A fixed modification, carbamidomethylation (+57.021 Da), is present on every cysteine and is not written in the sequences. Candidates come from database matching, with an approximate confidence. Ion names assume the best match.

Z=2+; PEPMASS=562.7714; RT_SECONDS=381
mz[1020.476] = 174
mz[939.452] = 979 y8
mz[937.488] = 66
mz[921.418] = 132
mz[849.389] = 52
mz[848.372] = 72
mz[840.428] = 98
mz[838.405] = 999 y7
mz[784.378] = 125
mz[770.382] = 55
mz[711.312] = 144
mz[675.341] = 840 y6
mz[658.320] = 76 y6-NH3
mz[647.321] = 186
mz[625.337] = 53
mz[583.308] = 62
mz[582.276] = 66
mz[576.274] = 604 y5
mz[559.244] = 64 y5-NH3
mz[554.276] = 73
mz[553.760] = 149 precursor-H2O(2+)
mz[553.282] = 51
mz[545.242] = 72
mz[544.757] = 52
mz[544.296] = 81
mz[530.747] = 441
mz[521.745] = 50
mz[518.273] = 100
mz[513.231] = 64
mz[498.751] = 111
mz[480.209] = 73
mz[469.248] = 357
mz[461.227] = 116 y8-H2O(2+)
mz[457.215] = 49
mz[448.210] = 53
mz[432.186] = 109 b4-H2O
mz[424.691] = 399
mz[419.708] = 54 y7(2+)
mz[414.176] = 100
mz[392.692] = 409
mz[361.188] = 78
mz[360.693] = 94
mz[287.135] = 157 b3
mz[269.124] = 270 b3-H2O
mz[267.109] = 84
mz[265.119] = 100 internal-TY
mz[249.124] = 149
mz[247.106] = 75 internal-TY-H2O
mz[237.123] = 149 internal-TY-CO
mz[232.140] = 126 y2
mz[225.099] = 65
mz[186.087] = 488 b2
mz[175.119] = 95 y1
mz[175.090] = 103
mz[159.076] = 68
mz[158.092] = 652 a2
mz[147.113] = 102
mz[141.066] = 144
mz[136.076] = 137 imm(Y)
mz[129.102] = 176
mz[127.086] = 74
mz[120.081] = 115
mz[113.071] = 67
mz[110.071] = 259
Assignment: NATYVNTEGR
Match probability: 99%
PTMs: none
Molecular formula: C46H73N15O18
Calculated monoisotopic mass: 1123.5258 Da
Matched intensity: 54%
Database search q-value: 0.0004
Likely also present: FEHELM[Oxidation]M[Oxidation]R [z=2] - b3 414.176, y4 582.276, y5 711.312, y6 848.372

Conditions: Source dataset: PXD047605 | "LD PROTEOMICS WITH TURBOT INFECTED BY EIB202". Material from Scophthalmus maximus was analysed. Sample conditions: material: liver lipid droplets; time: 48 hours post-injection; treatment: PBS injection (control). The proteins underwent trypsin digestion. Spectra were recorded on Q Exactive HF using HCD fragmentation.